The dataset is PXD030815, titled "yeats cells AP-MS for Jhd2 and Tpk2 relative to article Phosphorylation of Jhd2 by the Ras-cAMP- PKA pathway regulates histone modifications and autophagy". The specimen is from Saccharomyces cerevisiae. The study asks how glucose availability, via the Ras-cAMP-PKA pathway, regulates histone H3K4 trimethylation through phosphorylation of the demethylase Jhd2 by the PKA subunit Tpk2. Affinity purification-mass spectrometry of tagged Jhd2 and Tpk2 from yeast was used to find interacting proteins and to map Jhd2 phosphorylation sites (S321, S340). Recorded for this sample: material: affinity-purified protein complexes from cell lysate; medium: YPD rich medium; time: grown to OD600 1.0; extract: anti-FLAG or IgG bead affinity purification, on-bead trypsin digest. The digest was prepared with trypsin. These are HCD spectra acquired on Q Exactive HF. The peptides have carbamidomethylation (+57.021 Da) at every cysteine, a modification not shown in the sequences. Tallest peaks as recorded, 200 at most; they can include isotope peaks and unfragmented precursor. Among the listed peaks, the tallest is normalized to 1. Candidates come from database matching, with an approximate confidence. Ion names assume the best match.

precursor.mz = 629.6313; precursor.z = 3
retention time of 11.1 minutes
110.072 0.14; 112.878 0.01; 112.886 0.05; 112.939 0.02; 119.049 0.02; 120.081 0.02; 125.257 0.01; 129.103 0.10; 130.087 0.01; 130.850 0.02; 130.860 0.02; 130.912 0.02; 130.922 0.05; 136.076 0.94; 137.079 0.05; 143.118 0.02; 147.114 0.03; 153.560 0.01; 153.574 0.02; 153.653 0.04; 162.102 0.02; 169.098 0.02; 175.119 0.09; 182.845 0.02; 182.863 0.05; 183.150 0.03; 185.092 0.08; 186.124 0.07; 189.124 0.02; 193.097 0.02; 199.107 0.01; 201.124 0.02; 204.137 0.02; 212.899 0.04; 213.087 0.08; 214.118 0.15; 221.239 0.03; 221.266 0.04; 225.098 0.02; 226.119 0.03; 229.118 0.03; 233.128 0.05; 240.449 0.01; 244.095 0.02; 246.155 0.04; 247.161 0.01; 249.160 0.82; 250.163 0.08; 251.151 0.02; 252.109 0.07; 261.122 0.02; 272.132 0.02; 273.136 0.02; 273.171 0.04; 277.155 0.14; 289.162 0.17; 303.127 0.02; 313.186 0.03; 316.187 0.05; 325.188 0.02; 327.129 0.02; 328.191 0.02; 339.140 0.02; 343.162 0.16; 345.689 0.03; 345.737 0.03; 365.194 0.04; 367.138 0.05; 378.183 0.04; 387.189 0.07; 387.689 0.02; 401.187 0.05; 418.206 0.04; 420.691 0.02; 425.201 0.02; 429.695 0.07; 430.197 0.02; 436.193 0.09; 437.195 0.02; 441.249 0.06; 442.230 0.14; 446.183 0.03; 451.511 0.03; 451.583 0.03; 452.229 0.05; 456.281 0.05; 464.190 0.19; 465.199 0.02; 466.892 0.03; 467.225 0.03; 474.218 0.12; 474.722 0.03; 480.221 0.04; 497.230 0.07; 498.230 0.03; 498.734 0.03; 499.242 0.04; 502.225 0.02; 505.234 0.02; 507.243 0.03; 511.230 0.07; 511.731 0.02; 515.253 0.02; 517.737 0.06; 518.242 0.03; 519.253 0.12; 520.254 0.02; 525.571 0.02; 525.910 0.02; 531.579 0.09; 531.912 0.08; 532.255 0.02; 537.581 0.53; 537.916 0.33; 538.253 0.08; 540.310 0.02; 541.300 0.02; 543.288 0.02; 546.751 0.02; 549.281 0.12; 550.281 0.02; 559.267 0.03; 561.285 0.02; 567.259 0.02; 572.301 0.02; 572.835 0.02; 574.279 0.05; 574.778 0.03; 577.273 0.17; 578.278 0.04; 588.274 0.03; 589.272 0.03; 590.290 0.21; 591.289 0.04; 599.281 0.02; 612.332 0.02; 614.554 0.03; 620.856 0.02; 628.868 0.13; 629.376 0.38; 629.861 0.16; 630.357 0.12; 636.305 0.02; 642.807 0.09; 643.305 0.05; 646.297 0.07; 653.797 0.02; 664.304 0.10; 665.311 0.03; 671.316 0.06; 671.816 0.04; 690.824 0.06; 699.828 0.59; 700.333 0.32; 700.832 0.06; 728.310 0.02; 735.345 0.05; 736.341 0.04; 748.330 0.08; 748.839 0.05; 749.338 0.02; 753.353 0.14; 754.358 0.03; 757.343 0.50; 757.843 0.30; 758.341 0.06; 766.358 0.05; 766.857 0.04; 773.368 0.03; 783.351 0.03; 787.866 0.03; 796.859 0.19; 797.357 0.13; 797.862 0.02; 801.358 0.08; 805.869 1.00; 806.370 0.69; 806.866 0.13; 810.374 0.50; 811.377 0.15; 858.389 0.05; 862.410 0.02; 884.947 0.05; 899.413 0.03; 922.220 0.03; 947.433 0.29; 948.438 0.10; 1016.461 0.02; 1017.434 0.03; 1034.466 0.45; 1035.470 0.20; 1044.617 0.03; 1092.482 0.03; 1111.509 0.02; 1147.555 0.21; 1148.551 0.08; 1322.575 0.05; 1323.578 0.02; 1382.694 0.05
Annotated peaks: 175.119 y1 +R; 289.162 y2 +N; 418.206 y3 +E; 519.253 y4 +T; 590.290 y5 +A; 753.353 y6 +Y; 810.374 y7 +G; 947.433 y8 +H; 474.218 y8 2+; 1034.466 y9 +S; 517.737 y9 2+; 1147.555 y10 +L; 574.279 y10 2+; 642.807 y11 2+ +H; 671.316 y12 2+ +G; 699.828 y13 2+ +G; 757.343 y14 2+ +D; 505.234 y14 3+; 805.869 y15 2+ +P; 537.581 y15 3+; 862.410 y16 2+ +L; 277.155 b2 +YL; 735.345 b14 2+; 272.132 y2-NH3; 502.225 y4-NH3; 1016.461 y9-H2O; 1017.434 y9-NH3; 690.824 y13-H2O 2+; 796.859 y15-H2O 2+; 249.160 a2; 185.092 int PD-CO; 201.124 int LS; 213.087 int PD; 225.098 int SH; 244.095 int EN; 251.151 int HL; 252.109 int GGH; 327.129 int PDGG; 365.194 int GGHL; 367.138 int DGGH; 464.190 int PDGGH; 465.199 int YATE; 577.273 int PDGGHL; 110.072 immonium H; 136.076 immonium Y; 137.079 immonium Y isotope; 250.163 a2 isotope; 474.722 y8 2+ isotope; 518.242 y9 2+ isotope; 520.254 y4 isotope; 537.916 y15 3+ isotope; 538.253 y15 3+ 2nd isotope; 574.778 y10 2+ isotope; 578.278 int PDGGHL isotope; 591.289 y5 isotope; 643.305 y11 2+ isotope; 671.816 y12 2+ isotope; 700.333 y13 2+ isotope; 700.832 y13 2+ 2nd isotope; 754.358 y6 isotope; 757.843 y14 2+ isotope; 758.341 y14 2+ 2nd isotope; 797.357 y15-H2O 2+ isotope; 797.862 y15-H2O 2+ 2nd isotope; 806.370 y15 2+ isotope; 806.866 y15 2+ 2nd isotope; 811.377 y7 isotope; 948.438 y8 isotope; 1035.470 y9 isotope; 1148.551 y10 isotope
Sequence: YLPDGGHLSHGYATENR
Confidence: 99%
Other contenders: n/a
Mods: none
Elemental formula: C82H119N25O27
Matched intensity: 68%
Cleavages seen: 16 of 16
Observed mass: 1885.872 Da
Termini: one end was not made by the enzyme
Stretches of unproven order: none